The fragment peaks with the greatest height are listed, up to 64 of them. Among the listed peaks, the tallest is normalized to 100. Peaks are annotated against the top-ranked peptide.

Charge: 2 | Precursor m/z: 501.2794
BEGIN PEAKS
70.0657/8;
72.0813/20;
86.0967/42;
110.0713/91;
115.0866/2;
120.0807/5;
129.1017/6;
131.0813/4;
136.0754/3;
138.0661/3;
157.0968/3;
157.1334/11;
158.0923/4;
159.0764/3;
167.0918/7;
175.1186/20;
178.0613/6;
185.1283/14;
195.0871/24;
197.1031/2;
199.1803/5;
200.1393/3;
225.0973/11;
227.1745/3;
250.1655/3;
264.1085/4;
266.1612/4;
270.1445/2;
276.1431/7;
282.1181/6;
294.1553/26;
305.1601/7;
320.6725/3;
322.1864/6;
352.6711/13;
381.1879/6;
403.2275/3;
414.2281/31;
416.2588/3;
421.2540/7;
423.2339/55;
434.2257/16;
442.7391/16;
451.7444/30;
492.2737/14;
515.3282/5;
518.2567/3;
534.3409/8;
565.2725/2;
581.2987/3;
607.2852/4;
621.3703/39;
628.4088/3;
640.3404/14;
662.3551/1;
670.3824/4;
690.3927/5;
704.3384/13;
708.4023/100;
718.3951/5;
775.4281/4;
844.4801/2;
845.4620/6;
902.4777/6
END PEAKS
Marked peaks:
  175.1186 y1
  322.1864 y2
  421.2540 y3
  534.3409 y4
  621.3703 y5
  708.4023 y6
  845.4620 y7
  423.2339 y7 2+
  902.4777 y8
  451.7444 y8 2+
  157.0968 b2
  294.1553 b3
  381.1879 b4
  581.2987 b6
  158.0923 y1-NH3
  305.1601 y2-NH3
  690.3927 y6-H2O
  442.7391 y8-H2O 2+
  276.1431 b3-H2O
  662.3551 b7-H2O
  129.1017 a2
  266.1612 a3
  492.2737 precursor-H2O 2+
  167.0918 GH-CO internal
  195.0871 GH internal
  197.1031 HS-CO internal
  225.0973 HS internal
  264.1085 GHS-H2O internal
  282.1181 GHS internal
  72.0813 immonium V
  86.0967 immonium L/I
  110.0713 immonium H
  120.0807 immonium F
Sequences that fit:
* VGHSSLVFR [near certain]
PTMs: none
Chemical formula: C45H72N14O12
Calculated monoisotopic mass: 1000.5454 Da
Backbone bonds with an ion: 8 of 8
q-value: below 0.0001
Protein: FHA domain-containing protein (RAM_00285, A0A9R0NQ35)
Neutral mass: 1000.544 Da
Stretches of unproven order: none

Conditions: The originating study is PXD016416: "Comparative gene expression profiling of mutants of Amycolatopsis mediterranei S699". Species sampled: Amycolatopsis mediterranei S699. Conditions of this sample: material: cells. Enzyme: trypsin. The experiment used Q Exactive as its mass spectrometer.